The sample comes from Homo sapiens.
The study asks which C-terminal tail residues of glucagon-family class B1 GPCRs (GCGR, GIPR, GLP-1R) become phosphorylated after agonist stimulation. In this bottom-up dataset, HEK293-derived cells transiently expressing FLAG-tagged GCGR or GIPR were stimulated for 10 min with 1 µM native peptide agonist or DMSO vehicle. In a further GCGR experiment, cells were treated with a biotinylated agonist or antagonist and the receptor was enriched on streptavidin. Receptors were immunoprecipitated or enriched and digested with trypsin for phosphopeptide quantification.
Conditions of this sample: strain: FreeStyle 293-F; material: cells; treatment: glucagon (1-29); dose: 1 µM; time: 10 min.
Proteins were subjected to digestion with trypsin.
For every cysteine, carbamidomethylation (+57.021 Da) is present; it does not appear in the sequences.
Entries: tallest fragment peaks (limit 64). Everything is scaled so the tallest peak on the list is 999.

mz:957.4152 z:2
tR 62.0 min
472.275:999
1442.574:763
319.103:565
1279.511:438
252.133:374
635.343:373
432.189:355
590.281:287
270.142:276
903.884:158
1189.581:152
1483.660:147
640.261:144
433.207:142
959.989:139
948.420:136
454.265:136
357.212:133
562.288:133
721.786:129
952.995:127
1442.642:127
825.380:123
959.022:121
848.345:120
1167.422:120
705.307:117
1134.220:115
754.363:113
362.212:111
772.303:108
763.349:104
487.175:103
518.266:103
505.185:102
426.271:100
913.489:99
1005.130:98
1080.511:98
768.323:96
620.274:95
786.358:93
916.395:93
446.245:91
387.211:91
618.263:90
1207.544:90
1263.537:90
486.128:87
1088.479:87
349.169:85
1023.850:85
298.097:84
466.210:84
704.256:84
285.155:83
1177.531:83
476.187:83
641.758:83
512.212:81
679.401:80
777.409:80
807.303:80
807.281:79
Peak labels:
- 319.103: b3
- 357.212: y4-H2O
- 432.189: b4
- 433.207: internal YPAT
- 454.265: y5-H2O
- 472.275: y5
- 618.263: b5
- 635.343: y6
- 705.307: b6
- 948.420: precursor-H2O²⁺
- 1080.511: y10
- 1279.511: b11
- 1442.574: b12
Top hit: CSAIWSEDGCIYPATIA, probable, 90%
PTMs: only the fixed ones | Elemental formula: C83H124N20O28S2 | Precursor mass error: -9.2 ppm | Backbone bonds with an ion: 7 of 16 | Residues whose order the peaks leave open: C1-A3, D8-I11, P13-A17